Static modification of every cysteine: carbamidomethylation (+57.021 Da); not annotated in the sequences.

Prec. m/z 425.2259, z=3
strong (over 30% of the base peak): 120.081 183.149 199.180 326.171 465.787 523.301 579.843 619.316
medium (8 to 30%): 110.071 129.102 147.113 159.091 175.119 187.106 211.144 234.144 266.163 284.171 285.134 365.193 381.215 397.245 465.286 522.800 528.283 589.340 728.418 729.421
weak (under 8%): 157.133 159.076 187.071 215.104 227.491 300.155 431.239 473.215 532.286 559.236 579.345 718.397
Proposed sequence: [+26.0157]-ALDVMVSTFHK
Match confidence: fairly high
Other contenders: none
Calculated monoisotopic mass: 1272.6536 Da | Precursor mass error: +1.7 ppm
Interpreted peaks: b3 326.171; Imm-F 120.081; y5 619.316; a2 183.149; Imm-H 110.071; y2 284.171; b2 211.144; y1 147.113; y1-H2O 129.102; y2-H2O 266.163; y4 532.286; int(STFH) 473.215; y3 431.239

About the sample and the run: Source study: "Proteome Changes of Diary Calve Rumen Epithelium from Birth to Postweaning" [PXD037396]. Origin (species): Bos taurus. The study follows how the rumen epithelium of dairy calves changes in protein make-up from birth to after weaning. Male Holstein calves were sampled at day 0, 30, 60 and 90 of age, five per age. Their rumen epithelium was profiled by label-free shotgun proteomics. The sample: strain: Holstein; material: rumen epithelium. Protease for the digest: trypsin. Acquisition details: instrument Q Exactive HF, fragmentation HCD.